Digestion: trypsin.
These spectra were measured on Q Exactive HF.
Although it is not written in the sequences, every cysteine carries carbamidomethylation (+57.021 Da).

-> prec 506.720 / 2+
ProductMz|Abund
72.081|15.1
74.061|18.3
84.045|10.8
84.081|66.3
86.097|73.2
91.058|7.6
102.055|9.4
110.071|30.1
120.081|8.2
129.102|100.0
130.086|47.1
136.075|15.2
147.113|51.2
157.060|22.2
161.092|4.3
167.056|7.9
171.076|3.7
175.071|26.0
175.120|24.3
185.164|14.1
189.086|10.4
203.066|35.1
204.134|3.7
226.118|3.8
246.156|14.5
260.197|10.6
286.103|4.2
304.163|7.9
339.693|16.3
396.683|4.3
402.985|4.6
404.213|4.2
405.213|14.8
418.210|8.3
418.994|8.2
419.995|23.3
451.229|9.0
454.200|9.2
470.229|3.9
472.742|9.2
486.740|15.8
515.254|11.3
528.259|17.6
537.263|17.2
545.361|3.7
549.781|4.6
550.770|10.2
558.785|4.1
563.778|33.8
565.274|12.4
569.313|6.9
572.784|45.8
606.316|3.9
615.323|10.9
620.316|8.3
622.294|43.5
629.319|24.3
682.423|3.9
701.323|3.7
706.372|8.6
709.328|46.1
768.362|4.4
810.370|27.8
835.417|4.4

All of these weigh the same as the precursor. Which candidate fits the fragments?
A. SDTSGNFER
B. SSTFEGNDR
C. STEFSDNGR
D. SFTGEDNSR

Option A, SDTSGNFER.

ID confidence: 99%
What each peak is:
ion	m/z
Imm-T	74.061
Imm-E-H2O	84.045
Imm-E	102.055
Imm-F	120.081
a2	175.071
y1	175.120
b2	203.066
b3-H2O	286.103
y2	304.163
y7-H2O^2+	396.683
y3	451.229
y8-H2O^2+	454.200
y4	565.274
y5	622.294
y6	709.328
y7	810.370